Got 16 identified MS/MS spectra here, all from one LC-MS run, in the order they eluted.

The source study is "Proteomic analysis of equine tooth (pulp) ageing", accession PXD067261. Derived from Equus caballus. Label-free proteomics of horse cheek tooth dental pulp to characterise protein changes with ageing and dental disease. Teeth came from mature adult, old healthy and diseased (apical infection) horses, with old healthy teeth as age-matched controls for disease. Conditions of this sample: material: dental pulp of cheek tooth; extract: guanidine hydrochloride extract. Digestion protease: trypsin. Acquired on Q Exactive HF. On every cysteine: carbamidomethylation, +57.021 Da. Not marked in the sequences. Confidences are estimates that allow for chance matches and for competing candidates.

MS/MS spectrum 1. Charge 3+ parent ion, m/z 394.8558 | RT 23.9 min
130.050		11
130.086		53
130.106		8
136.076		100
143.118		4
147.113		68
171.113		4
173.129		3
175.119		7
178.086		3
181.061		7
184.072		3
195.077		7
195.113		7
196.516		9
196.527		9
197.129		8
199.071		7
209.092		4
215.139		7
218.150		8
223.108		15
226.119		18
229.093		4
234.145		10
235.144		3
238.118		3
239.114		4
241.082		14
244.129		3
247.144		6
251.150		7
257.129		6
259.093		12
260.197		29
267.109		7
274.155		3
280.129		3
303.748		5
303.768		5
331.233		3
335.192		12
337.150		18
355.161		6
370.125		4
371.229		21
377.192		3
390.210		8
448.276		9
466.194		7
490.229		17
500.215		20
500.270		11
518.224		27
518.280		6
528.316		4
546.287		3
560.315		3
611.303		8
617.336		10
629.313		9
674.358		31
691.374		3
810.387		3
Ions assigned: 147.113 y(1) +K, 260.197 y(2) +I, 518.280 y(4) +EE, 810.387 y(6) +YE, 130.086 y(1)-NH3, 371.229 y(3)-H2O, 500.270 y(4)-H2O, 629.313 y(5)-H2O, 355.161 b(3)-H2O, 178.086 b(3)-H2O 2+, 518.224 b(4)-H2O, 241.082 internal EE-H2O, 244.129 internal DK, 259.093 internal EE, 136.076 imm Y
Top hit: EDKYEEEIK, 0.99
Modifications: none
Precursor error: +0.3 ppm
Share of listed intensity explained: 49%
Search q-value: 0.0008
Observed mass: 1181.546 Da

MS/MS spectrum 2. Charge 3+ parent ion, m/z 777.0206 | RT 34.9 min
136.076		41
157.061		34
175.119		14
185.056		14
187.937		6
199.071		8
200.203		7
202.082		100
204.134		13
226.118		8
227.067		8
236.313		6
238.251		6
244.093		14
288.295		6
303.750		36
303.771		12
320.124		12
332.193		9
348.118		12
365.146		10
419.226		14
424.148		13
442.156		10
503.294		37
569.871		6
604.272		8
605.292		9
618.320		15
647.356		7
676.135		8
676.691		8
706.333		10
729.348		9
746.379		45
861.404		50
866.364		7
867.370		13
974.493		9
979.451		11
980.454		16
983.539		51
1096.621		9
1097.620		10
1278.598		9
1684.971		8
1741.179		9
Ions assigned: 175.119 y(1) +R, 503.294 y(4) +TIN, 618.320 y(5) +D, 746.379 y(6) +Q, 861.404 y(7) +D, 974.493 y(8) +I, 202.082 b(2) +SN, 365.146 b(3) +Y, 729.348 y(6)-NH3, 185.056 b(2)-NH3, 348.118 b(3)-NH3, 244.093 internal DQ, 136.076 imm Y
Top hit: SNYATM(ox)RPDSTDIDQDTINR, 0.90
Modifications: oxidation on M6
Precursor error: +4.8 ppm
Share of listed intensity explained: 48%
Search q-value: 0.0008
Source protein: Collagen alpha-2(VI) chain (COL6A2, A0A9L0T114)
Observed mass: 2328.040 Da

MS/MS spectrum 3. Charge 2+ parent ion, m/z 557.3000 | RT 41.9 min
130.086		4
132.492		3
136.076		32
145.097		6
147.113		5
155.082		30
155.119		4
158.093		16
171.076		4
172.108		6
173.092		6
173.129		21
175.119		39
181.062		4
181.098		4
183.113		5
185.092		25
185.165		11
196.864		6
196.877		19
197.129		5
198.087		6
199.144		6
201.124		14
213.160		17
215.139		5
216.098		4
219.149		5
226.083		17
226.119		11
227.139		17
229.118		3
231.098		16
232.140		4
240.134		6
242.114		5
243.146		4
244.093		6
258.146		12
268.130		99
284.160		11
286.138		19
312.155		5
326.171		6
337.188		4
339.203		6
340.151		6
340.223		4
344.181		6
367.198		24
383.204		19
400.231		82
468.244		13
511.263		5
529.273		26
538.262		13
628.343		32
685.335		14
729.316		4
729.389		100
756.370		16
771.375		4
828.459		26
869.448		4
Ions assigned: 175.119 y(1) +R, 232.140 y(2) +G, 400.231 y(4) +PA, 529.273 y(5) +E, 628.343 y(6) +V, 729.389 y(7) +T, 828.459 y(8) +V, 185.092 b(2) +(ac)-AA, 286.138 b(3) +T, 158.093 y(1)-NH3, 383.204 y(4)-NH3, 511.263 y(5)-H2O, 268.130 b(3)-H2O, 367.198 b(4)-H2O, 468.244 b(5)-H2O, 258.146 a(3), 145.097 internal AT-CO, 155.082 internal AT-H2O, 173.092 internal AT, 173.129 internal TV-CO, 183.113 internal TV-H2O, 201.124 internal TV, 226.119 internal PAG, 229.118 internal VE, 326.171 internal VEP
Top hit: (ac)-AATVTVEPAGR, 0.99
Modifications: acetylation on the N-terminus
Precursor error: +2.6 ppm
Share of listed intensity explained: 67%
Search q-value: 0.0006
Observed mass: 1112.585 Da

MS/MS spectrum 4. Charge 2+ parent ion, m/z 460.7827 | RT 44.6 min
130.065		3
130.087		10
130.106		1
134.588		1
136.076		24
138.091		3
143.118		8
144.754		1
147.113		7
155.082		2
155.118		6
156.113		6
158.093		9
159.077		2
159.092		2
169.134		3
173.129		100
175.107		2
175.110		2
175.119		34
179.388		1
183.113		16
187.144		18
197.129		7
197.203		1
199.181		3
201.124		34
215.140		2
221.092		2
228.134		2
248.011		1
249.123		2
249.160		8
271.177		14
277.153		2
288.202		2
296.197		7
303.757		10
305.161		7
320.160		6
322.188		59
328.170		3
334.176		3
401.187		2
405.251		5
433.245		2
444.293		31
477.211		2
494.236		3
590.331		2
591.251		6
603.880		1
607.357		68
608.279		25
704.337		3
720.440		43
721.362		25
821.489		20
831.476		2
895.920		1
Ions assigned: 175.119 y(1) +R, 288.202 y(2) +I, 444.293 y(4) +GV, 607.357 y(5) +Y, 720.440 y(6) +I, 821.489 y(7) +T, 201.124 b(2) +VT, 158.093 y(1)-NH3, 271.177 y(2)-NH3, 590.331 y(5)-NH3, 183.113 b(2)-H2O, 296.197 b(3)-H2O, 173.129 a(2), 187.144 internal TI-CO, 197.129 internal TI-H2O, 215.140 internal TI, 221.092 internal YG, 249.160 internal IY-CO, 277.153 internal IY, 320.160 internal YGV, 334.176 internal IYG, 433.245 internal IYGV, 136.076 imm Y
Top hit: VTIYGVIR, 0.99
Modifications: none
Precursor error: +1.9 ppm
Share of listed intensity explained: 67%
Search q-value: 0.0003
Source protein: Tenascin (TNC, A0A3Q2HD92)
Observed mass: 919.551 Da

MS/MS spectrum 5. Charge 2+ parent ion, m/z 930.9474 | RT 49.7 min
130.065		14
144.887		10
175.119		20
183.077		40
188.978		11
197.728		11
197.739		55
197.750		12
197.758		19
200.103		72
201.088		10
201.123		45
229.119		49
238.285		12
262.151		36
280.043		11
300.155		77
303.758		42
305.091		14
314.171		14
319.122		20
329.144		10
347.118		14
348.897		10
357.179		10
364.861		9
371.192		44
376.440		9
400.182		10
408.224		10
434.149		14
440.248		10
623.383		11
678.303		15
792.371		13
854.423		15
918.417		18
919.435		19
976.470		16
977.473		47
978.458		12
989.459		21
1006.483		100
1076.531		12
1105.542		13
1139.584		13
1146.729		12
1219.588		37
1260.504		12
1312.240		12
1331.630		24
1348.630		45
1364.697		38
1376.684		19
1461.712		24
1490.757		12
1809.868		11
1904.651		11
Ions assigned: 175.119 y(1) +R, 262.151 y(2) +S, 678.303 y(6), 919.435 y(9) +GAL, 1006.483 y(10) +S, 1105.542 y(11) +V, 1219.588 y(12) +N, 1348.630 y(13) +E, 1461.712 y(14) +L, 200.103 b(2) +AQ, 400.182 b(4) +AE, 989.459 y(10)-NH3, 183.077 b(2)-NH3, 314.171 internal AEL, 329.144 internal QAE
Top hit: AQAELENVSGALSEAESR, 0.99
Modifications: none
Precursor error: -3.1 ppm
Share of listed intensity explained: 36%
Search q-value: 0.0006
Source protein: Myosin heavy chain 14 (MYH14, A0A9L0STC4)
Observed mass: 1859.880 Da

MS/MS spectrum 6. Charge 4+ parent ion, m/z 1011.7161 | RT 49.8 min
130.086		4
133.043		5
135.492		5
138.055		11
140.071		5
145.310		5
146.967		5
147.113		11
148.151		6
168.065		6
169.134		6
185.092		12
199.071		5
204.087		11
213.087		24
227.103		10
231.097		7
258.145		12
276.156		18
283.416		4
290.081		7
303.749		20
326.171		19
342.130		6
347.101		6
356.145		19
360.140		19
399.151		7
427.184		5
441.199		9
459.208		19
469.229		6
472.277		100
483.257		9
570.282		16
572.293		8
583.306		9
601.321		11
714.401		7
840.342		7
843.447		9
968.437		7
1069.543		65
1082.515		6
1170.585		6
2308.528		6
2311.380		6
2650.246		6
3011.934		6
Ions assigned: 147.113 y(1) +K, 276.156 y(2) +E, 472.277 y(4) +PV, 601.321 y(5) +E, 714.401 y(6) +L, 843.447 y(7) +E, 1069.543 y(9) +PE, 1170.585 y(10) +T, 231.097 b(2) +ET, 360.140 b(3) +E, 459.208 b(4) +V, 572.293 b(5) +I, 130.086 y(1)-NH3, 258.145 y(2)-H2O, 583.306 y(5)-H2O, 213.087 b(2)-H2O, 342.130 b(3)-H2O, 441.199 b(4)-H2O, 185.092 internal SP, 227.103 internal PE, 290.081 internal EC, 326.171 internal EPV, 347.101 internal GEC, 356.145 internal PEE, 399.151 internal PDEG, 469.229 internal PEEL, 133.043 imm C(cam)
Top hit: ETEVIKGPAESPDEGITTTEGEGECEQTPEELEPVEK, 0.90
Modifications: only the fixed ones
Precursor error: +3.5 ppm
Share of listed intensity explained: 73%
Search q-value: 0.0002
Source protein: Microtubule associated protein 1B (MAP1B, A0A9L0TGU3)
Observed mass: 4042.835 Da

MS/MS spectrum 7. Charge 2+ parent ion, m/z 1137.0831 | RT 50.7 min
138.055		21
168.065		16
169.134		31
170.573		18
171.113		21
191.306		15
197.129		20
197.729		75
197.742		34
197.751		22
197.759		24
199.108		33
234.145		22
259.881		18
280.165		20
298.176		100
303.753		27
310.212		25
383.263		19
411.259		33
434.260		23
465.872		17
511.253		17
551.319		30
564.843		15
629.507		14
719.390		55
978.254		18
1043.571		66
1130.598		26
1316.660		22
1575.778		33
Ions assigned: 234.145 y(2) +SK, 434.260 y(4) +TV, 719.390 y(7) +GEV, 1043.571 y(10) +PNL, 1130.598 y(11) +S, 1316.660 y(13) +GE, 1575.778 y(16) +AST, 199.108 b(2) +TP, 298.176 b(3) +V, 411.259 b(4) +L, 280.165 b(3)-H2O, 551.319 b(6)-H2O, 171.113 a(2), 383.263 a(4), 169.134 internal PV-CO, 197.129 internal PV, 310.212 internal PVL, 511.253 internal PNLGE
Top hit: TPVLSAEASTGESPNLGEVTVSK, 0.90
Modifications: none
Precursor error: +3.6 ppm
Share of listed intensity explained: 64%
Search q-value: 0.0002
Source protein: Tenascin (TNC, A0A3Q2HD92)
Observed mass: 2272.152 Da

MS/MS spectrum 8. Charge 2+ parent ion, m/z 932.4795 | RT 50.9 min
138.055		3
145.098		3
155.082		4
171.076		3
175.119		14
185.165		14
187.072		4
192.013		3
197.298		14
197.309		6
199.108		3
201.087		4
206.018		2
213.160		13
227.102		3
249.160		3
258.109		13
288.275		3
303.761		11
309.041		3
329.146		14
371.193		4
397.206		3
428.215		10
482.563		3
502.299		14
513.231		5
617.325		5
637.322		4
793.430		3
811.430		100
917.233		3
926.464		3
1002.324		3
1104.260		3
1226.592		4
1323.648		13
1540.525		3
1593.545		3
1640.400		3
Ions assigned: 175.119 y(1) +R, 502.299 y(4) +VLD, 617.325 y(5) +D, 811.430 y(7) +PP, 926.464 y(8) +D, 1226.592 y(11) +SVN, 1323.648 y(12) +P, 213.160 b(2) +VL, 185.165 a(2), 187.072 internal GE, 201.087 internal EA, 258.109 internal AGE, 329.146 internal VND, 371.193 internal LAGE, 513.231 internal PSVND, 637.322 internal PPDVLD
Top hit: VLAGEAPSVNDPPDVLDR, 0.90
Modifications: none
Precursor error: +3.8 ppm
Share of listed intensity explained: 69%
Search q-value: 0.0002
Source protein: Interleukin enhancer binding factor 3 (ILF3, F6QJC7)
Observed mass: 1862.944 Da

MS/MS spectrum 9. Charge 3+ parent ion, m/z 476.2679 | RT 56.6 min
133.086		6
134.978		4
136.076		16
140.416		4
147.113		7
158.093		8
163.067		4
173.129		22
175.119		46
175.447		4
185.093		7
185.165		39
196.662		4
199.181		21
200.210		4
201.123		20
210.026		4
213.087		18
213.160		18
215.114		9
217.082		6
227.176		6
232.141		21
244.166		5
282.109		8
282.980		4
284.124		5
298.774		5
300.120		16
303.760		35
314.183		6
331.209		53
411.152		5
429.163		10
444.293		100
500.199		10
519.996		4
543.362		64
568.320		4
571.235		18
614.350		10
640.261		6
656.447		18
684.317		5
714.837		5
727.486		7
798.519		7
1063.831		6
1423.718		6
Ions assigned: 175.119 y(1) +R, 232.141 y(2) +G, 331.209 y(3) +V, 444.293 y(4) +L, 543.362 y(5) +V, 656.447 y(6) +L, 727.486 y(7) +A, 798.519 y(8) +A, 201.123 b(2) +IS, 158.093 y(1)-NH3, 215.114 y(2)-NH3, 314.183 y(3)-NH3, 173.129 a(2), 185.093 internal SP, 185.165 internal LV-CO, 213.087 internal PD, 213.160 internal LV, 217.082 internal SE, 282.109 internal SPD-H2O, 300.120 internal SPD, 429.163 internal PDSE, 500.199 internal PDSEA, 571.235 internal PDSEAA
Top hit: ISPDSEAALVLVGR, 0.99
Modifications: none
Precursor error: -0.6 ppm
Share of listed intensity explained: 74%
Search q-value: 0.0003
Source protein: Anion exchange protein (SLC4A1, Q2Z1P9)
Observed mass: 1425.782 Da

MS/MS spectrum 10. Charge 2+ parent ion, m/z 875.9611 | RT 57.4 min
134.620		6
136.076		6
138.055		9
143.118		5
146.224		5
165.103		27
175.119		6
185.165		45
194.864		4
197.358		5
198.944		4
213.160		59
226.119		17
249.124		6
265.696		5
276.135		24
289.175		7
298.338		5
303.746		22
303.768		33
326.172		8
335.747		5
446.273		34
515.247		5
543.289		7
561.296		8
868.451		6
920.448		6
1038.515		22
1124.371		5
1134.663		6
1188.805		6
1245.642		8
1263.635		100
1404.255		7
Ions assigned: 175.119 y(1) +R, 446.273 y(4) +SLA, 561.296 y(5) +D, 1038.515 y(9), 1263.635 y(11) +PQ, 213.160 b(2) +VL, 543.289 y(5)-H2O, 920.448 y(8)-NH3, 185.165 a(2), 226.119 internal QP, 276.135 internal FQ, 136.076 imm Y
Top hit: VLFQPQTNVYDSLAR, 0.90
Modifications: none
Precursor error: +1.5 ppm
Share of listed intensity explained: 63%
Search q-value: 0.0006
Source protein: SEC24 homolog D, COPII coat complex component (SEC24D, A0A5F5PRG7)
Observed mass: 1749.908 Da

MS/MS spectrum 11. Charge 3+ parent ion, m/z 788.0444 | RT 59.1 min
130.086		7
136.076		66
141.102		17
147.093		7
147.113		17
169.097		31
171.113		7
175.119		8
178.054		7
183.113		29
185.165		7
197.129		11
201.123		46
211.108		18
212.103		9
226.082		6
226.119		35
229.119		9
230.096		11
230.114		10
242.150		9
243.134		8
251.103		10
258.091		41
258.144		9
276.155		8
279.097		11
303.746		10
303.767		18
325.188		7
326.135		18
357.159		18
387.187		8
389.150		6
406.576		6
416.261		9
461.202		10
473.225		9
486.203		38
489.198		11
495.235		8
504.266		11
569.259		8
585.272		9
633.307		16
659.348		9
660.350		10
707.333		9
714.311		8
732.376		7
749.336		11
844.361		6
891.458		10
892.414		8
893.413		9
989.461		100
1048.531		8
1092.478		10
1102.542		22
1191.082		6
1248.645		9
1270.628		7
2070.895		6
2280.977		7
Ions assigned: 147.113 y(1) +K, 276.155 y(2) +E, 504.266 y(4) +VE, 633.307 y(5) +E, 732.376 y(6) +V, 892.414 y(7) +C, 989.461 y(8) +P, 495.235 y(8) 2+, 1102.542 y(9) +L, 1270.628 y(11) +PA, 229.119 b(2) +EV, 749.336 b(6), 1092.478 b(9) +TQN, 130.086 y(1)-NH3, 258.144 y(2)-H2O, 387.187 y(3)-H2O, 211.108 b(2)-H2O, 326.135 b(3)-H2O, 489.198 b(4)-H2O, 201.123 a(2), 141.102 internal PA-CO, 169.097 internal PA, 212.103 internal NP, 230.096 internal PC-CO, 230.114 internal TQ, 243.134 internal LE, 251.103 internal DY-CO, 258.091 internal PC, 279.097 internal DY, 357.159 internal PCV, 389.150 internal CVE, 486.203 internal PCVE, 585.272 internal PCVEV, 714.311 internal PCVEVE, 136.076 imm Y, 893.413 y(7) iso1
Top hit: EVDYLETQNPALPCVEVEEK, 0.99
Modifications: only the fixed ones
Precursor error: +2.9 ppm
Share of listed intensity explained: 70%
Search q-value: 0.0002
Source protein: Olfactomedin like 3 (OLFML3, A0A5F5PWX1)
Observed mass: 2361.111 Da

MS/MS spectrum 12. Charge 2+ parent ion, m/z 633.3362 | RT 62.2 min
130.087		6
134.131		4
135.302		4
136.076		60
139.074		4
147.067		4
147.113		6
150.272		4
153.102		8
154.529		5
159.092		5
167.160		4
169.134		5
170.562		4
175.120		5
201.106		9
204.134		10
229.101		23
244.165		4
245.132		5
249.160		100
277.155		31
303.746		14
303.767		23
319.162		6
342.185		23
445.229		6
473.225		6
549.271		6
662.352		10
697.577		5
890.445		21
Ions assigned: 147.113 y(1) +K, 204.134 y(2) +G, 319.162 y(3) +D, 549.271 y(5) +MV, 662.352 y(6) +L, 890.445 y(8) +PM, 277.155 b(2) +YI, 130.087 y(1)-NH3, 249.160 a(2), 201.106 internal PM-CO, 229.101 internal PM, 245.132 internal ML, 342.185 internal PML, 473.225 internal PMLM, 136.076 imm Y
Top hit: YIVPMLMVDGK, 0.99
Modifications: none
Precursor error: +1.5 ppm
Share of listed intensity explained: 75%
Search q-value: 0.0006
Source protein: Aldo-keto reductase family 1 member A1 (AKR1A1, K9K2L1)
Observed mass: 1264.658 Da

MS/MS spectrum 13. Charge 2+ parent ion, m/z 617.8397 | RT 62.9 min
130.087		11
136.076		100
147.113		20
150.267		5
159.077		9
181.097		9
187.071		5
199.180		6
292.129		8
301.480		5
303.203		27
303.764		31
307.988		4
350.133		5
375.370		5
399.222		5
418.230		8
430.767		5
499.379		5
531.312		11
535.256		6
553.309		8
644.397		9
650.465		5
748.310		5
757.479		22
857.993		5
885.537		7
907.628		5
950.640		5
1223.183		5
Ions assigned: 147.113 y(1) +K, 303.203 y(3) +GV, 418.230 y(4) +D, 531.312 y(5) +L, 644.397 y(6) +I, 757.479 y(7) +L, 885.537 y(8) +Q, 187.071 b(2) +DA, 350.133 b(3) +Y, 130.087 y(1)-NH3, 159.077 a(2), 292.129 internal YQ, 399.222 internal ILDG, 136.076 imm Y
Top hit: DAYQLILDGVK, 0.99
Modifications: none
Precursor error: +3.5 ppm
Share of listed intensity explained: 67%
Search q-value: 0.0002
Observed mass: 1233.665 Da

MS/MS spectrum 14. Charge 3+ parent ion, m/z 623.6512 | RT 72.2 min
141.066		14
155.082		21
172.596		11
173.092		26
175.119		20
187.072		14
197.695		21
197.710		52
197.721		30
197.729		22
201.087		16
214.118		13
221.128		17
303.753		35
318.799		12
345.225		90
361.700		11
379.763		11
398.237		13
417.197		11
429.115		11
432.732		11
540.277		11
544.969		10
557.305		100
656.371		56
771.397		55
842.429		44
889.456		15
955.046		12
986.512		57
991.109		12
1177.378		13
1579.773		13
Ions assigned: 175.119 y(1) +R, 345.225 y(3) +LG, 557.305 y(5) +PD, 656.371 y(6) +V, 771.397 y(7) +D, 842.429 y(8) +A, 187.072 b(2) +AD, 540.277 y(5)-NH3, 214.118 internal AAA
Top hit: ADGSDAALAAALADVPDLGR, 0.90
Modifications: none
Precursor error: +2.2 ppm
Share of listed intensity explained: 46%
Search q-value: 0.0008
Source protein: 1,4-alpha-glucan-branching enzyme (GBE1, Q6EAS5)
Observed mass: 1867.932 Da

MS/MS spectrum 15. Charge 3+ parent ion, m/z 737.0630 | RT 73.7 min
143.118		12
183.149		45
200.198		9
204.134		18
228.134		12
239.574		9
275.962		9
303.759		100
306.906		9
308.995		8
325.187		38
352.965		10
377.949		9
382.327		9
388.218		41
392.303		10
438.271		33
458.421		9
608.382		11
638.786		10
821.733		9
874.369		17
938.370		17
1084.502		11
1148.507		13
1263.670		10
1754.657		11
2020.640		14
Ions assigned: 204.134 y(2) +GK, 388.218 y(4) +PS, 938.370 y(8), 1148.507 y(10) +PL, 608.382 b(6), 874.369 y(8)-CH4SO, 1084.502 y(10)-CH4SO, 143.118 a(2), 325.187 internal PIN, 438.271 internal LPIN
Top hit: LGLPINIVGLAPLCENM(ox)PSGK, 0.90
Modifications: oxidation on M17
Precursor error: +1.1 ppm
Share of listed intensity explained: 41%
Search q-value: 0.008
Observed mass: 2208.167 Da

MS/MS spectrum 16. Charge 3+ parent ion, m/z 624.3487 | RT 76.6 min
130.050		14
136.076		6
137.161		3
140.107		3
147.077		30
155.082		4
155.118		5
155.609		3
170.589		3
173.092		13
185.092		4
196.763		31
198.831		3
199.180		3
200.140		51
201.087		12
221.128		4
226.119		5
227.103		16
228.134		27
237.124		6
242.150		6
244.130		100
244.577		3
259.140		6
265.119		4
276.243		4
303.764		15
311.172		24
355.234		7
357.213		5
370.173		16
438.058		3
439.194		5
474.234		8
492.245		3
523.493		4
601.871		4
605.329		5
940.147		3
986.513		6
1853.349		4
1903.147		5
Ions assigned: 147.077 y(1) +Q, 244.130 y(2) +P, 357.213 y(3) +L, 228.134 b(2) +NI, 492.245 b(4) +TY, 605.329 b(5) +L, 130.050 y(1)-NH3, 226.119 y(2)-H2O, 227.103 y(2)-NH3, 311.172 b(3)-H2O, 474.234 b(4)-H2O, 200.140 a(2), 185.092 internal PS, 237.124 internal TY-CO, 242.150 internal LQ, 265.119 internal TY, 355.234 internal LLQ, 370.173 internal PSGQ, 136.076 imm Y
Top hit: NITYLPSGQSVLLQLPQ, 0.90
Modifications: none
Precursor error: +2.3 ppm
Share of listed intensity explained: 69%
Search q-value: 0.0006
Source protein: Prohibitin (PHB1, A0A3Q2H5B0)
Observed mass: 1870.024 Da